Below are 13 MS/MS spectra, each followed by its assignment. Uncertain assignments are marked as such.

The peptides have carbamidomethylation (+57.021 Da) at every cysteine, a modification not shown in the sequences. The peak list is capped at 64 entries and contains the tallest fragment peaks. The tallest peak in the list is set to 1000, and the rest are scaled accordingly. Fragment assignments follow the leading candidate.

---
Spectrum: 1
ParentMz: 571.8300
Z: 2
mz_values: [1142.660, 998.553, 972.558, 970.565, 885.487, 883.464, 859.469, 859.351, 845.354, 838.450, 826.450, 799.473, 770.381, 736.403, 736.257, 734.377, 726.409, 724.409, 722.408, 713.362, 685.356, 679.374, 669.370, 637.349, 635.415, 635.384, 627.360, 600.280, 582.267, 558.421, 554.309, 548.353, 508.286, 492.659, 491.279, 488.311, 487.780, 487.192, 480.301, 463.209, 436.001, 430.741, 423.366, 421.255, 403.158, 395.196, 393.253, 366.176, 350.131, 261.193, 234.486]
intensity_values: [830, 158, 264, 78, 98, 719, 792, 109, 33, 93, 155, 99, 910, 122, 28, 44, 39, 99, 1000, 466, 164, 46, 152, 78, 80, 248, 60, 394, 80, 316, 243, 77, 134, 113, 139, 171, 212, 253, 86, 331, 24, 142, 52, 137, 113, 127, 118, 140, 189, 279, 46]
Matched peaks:
b4 421.255
int HSFD 487.192
y4 488.311
b5 508.286
y5 635.384
b6-H2O 637.349
y6 722.408
b7 770.381
y7 859.469
b8 883.464
y8 972.558
precursor 1142.660
Sequence: GLLHSFDLLK, very high
Cleavages seen: 7 of 9; Residues whose order the peaks leave open: G1-L2, L9-K10

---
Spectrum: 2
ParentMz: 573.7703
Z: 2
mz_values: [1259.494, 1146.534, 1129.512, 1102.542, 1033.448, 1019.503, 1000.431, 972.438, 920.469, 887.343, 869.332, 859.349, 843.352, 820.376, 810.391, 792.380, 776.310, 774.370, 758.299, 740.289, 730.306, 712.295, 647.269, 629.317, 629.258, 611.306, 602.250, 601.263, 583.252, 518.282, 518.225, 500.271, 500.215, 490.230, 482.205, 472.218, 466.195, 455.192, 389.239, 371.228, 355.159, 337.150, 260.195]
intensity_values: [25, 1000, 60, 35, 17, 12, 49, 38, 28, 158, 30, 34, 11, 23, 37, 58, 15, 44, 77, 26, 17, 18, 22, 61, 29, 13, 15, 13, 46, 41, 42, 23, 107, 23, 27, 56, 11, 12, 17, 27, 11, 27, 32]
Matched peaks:
y2 260.195
y3-H2O 371.228
y3 389.239
y4-H2O 500.271
y4 518.282
a6 601.263
b6 629.258
a7 730.306
b7-H2O 740.289
b7 758.299
a8 859.349
b8-H2O 869.332
b8 887.343
y8 920.469
a9 972.438
b9 1000.431
precursor 1146.534
Sequence: [-17.0265]-QDSLMAEELK, very high
Cleavages seen: 5 of 9; Residues whose order the peaks leave open: Q1-D2, S3-A6

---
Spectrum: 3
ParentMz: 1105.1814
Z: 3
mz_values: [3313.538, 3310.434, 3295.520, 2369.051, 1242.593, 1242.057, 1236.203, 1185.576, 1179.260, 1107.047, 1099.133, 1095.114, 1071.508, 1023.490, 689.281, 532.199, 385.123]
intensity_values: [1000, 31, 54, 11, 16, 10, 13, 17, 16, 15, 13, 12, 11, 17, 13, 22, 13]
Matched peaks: no ion series assigned
Sequence: no peptide assigned

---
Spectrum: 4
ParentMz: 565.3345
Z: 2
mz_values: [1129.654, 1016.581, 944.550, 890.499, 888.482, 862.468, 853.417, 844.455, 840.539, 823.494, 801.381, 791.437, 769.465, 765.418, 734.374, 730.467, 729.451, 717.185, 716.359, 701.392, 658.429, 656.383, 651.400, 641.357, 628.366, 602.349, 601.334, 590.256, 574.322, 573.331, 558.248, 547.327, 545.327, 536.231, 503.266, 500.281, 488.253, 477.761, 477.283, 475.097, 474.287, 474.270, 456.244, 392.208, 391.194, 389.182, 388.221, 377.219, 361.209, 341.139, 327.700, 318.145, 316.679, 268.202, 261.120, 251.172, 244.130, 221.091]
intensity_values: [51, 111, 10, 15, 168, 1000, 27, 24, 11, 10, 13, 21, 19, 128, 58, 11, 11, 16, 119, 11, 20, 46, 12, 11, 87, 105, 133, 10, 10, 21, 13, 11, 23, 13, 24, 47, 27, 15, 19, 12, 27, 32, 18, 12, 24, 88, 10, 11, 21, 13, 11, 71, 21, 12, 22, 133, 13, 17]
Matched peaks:
y3 361.209
y4 474.287
y8-NH3++ 500.281
b5 656.383
b6 769.465
y7 888.482
y8 1016.581
Sequence: IKREELDVK, very low

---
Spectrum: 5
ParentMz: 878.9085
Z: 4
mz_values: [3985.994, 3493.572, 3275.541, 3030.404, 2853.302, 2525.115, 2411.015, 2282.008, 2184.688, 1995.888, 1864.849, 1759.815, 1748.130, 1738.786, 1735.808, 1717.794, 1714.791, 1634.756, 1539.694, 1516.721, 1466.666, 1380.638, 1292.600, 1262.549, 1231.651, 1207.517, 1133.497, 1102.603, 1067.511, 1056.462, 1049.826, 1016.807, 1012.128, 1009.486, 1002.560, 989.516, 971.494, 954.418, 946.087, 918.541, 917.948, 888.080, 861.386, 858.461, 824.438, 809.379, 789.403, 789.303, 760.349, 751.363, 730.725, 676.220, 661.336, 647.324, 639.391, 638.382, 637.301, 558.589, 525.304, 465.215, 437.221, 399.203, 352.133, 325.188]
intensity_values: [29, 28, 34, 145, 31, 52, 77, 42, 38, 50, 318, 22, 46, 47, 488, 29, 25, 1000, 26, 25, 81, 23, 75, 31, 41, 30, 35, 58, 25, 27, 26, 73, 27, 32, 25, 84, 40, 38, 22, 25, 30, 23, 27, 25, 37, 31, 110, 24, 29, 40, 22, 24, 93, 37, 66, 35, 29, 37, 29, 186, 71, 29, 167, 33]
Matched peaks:
int PVQ 325.188
b3 352.133
y3 399.203
a4 437.221
b4 465.215
int PVQTV 525.304
b6 661.336
y14-H2O++ 760.349
b7 789.403
y15-NH3++ 809.379
y8 954.418
b9-H2O 971.494
b9 989.516
y28+++ 1016.807
b10 1102.603
b11 1231.651
y23++ 1262.549
y11 1292.600
y13 1466.666
y15 1634.756
y16-H2O 1717.794
y16 1735.808
b16-H2O 1759.815
y17 1864.849
y18 1995.888
y21 2282.008
y22 2411.015
y28-H2O 3030.404
Sequence: MGYLPVQTVLEGDNMETPASSPQLSHDDTHSR, high
Cleavages seen: 15 of 31; Residues whose order the peaks leave open: M1-Y3, P5-V6, T8-V9, G12-N14, P18-A19, P22-L24, S25-T29, H30-R32

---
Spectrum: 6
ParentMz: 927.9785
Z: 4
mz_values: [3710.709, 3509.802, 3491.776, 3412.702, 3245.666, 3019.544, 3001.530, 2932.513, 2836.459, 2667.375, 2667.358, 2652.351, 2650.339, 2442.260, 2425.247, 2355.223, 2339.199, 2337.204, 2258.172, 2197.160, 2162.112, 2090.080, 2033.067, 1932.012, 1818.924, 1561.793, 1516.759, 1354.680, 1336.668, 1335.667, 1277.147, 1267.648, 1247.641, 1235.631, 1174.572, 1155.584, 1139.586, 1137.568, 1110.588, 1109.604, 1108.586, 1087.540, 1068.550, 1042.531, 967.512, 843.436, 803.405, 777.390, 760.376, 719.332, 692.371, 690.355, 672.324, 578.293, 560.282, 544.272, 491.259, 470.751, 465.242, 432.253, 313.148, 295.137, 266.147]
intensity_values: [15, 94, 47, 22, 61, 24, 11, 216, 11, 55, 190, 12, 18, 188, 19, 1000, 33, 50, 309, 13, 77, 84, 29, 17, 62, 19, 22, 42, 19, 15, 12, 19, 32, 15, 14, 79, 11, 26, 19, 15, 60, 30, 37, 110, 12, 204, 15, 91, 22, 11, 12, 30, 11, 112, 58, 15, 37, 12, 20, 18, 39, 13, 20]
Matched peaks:
y4 432.253
b5 465.242
int PPAPQ 491.259
int PPAPQS 578.293
b7 690.355
b8 777.390
b11 1042.531
y10 1108.586
b12 1139.586
b13 1267.648
y25-NH3++ 1277.147
b14-H2O 1336.668
b14 1354.680
y14 1561.793
y17 1818.924
y18 1932.012
y19 2033.067
y20 2090.080
y22 2258.172
y23-H2O 2337.204
y23 2355.223
y24-NH3 2425.247
y24 2442.260
y26-NH3 2650.339
y26 2667.358
y29 2932.513
y30-H2O 3001.530
y30 3019.544
y35-H2O 3491.776
y35 3509.802
Sequence: AQPPAPQSPPAPQSPPAGTLSGLSQTHPSQQHVGLSR, high
Cleavages seen: 16 of 36; Residues whose order the peaks leave open: A1-Q2, P3-A5, P6-Q7, P9-A11, P16-A17, S21-L23, S24-H27, P28-V33, G34-R37

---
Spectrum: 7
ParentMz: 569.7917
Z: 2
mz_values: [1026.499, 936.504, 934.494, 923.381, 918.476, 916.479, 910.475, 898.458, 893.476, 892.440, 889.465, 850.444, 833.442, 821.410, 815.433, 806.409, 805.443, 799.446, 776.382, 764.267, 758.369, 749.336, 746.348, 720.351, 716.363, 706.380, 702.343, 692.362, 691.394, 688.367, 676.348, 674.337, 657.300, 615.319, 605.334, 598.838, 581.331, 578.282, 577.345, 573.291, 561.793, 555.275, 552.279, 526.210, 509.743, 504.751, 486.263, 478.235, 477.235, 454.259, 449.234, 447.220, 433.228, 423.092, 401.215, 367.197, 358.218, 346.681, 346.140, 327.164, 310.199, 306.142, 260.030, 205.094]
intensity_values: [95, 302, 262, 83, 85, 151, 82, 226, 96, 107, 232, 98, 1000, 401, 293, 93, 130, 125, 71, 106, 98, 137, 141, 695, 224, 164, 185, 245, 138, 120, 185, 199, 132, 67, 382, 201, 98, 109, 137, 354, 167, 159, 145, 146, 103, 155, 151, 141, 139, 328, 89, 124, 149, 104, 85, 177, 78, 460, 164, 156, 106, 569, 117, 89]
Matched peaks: no ion series assigned
Sequence: no peptide assigned

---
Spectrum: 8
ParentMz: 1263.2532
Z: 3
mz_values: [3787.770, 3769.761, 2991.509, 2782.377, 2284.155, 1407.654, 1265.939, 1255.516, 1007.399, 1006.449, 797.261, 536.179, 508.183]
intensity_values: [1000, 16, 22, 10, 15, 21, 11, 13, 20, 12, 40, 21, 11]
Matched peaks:
b4 536.179
b6 797.261
b8 1007.399
b10 1255.516
y14 1407.654
y29 2991.509
precursor 3787.770
Sequence: CPDYTCPITFSSPADITILLDGSASVGSHNFDTTK, low

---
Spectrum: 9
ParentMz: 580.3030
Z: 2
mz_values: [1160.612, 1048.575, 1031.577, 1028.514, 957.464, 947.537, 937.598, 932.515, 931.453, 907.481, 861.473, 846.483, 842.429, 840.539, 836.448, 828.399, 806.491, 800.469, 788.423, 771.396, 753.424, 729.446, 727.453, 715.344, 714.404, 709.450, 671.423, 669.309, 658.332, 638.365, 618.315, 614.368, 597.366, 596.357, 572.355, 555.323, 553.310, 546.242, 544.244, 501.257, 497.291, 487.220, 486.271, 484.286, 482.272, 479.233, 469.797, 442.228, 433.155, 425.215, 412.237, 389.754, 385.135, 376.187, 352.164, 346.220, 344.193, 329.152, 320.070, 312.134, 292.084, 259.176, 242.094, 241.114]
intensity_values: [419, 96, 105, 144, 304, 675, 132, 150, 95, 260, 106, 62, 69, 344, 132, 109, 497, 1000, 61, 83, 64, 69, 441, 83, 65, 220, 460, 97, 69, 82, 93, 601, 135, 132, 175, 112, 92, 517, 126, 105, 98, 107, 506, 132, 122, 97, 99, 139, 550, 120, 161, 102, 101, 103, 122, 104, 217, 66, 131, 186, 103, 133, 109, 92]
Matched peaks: no ion series assigned
Sequence: unknown

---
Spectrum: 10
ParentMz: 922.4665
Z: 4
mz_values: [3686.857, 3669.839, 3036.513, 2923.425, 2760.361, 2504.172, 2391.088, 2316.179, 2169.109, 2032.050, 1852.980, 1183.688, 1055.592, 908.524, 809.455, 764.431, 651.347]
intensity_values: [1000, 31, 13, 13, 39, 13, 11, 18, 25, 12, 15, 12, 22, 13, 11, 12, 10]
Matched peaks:
y5 651.347
y6 764.431
b7 809.455
b8 908.524
y8 1055.592
y9 1183.688
y16 2032.050
y17 2169.109
y18 2316.179
b20 2391.088
b21 2504.172
b23 2760.361
b24 2923.425
b25 3036.513
precursor 3686.857
Sequence: LVRPEVDVMCTAFHDNEETFLKKYLYEIAR, high
Cleavages seen: 11 of 29; Residues whose order the peaks leave open: L1-D7, M9-A12, D15-F20, Y26-R30

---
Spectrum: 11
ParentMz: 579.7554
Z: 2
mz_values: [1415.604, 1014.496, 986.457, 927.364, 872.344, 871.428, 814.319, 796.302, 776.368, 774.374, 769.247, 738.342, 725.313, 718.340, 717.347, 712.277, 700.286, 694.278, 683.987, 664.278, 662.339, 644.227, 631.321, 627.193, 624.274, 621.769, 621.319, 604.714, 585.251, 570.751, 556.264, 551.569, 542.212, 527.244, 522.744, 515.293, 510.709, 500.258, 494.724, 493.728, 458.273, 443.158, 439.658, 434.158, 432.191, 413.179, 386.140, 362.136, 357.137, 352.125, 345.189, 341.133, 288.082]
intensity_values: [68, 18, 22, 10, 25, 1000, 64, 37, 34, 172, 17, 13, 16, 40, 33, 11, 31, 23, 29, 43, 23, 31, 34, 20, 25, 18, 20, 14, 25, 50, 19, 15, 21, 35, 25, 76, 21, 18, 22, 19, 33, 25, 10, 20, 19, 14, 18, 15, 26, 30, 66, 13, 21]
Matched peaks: no ion series assigned
Sequence: unidentified

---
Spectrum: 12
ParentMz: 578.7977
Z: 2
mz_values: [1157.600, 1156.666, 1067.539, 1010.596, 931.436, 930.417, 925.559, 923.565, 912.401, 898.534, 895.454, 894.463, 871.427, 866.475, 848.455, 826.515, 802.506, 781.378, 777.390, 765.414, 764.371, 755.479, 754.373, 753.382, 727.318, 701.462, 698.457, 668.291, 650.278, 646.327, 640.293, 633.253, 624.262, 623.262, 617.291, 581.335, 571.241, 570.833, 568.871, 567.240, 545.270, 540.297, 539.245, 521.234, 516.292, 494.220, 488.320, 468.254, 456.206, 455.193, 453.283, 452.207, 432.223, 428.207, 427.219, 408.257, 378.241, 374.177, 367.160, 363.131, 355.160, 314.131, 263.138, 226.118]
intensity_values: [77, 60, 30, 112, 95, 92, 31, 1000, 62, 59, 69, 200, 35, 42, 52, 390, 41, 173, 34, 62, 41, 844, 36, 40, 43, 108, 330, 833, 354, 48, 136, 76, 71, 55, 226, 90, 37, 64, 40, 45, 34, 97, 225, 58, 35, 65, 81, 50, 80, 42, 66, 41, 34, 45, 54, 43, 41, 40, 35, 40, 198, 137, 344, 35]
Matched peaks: no ion series assigned
Sequence: none found

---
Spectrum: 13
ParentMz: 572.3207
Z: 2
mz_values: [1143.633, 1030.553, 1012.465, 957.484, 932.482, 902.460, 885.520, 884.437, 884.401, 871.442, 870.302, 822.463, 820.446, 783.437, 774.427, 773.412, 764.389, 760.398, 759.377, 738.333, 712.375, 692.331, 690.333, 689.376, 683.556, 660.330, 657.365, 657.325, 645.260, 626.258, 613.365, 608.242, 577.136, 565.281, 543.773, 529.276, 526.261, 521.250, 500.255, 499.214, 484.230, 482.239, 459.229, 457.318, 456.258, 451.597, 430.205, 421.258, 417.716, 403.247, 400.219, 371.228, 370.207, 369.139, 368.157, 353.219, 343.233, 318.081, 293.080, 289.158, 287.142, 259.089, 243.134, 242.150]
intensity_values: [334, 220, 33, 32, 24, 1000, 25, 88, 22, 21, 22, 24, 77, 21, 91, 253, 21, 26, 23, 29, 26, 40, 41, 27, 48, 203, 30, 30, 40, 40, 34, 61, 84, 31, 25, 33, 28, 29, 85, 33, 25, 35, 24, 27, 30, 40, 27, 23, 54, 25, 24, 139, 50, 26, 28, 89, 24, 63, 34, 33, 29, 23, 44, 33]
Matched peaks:
int EL 243.134
a3 343.233
b3-H2O 353.219
b3 371.228
b5 613.365
y5 660.330
y6 773.412
y7-H2O 884.437
y7 902.460
y8 1030.553
precursor 1143.633
Sequence: LKELEEQVR, moderate

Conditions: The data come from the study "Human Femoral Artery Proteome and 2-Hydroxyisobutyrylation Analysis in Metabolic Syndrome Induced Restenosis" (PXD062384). The origin of the sample is Homo sapiens. The digest was prepared with trypsin. Note that the instrument was timsTOF Pro. Where isotope peaks gave a fragment's charge, it was converted to its singly charged m/z.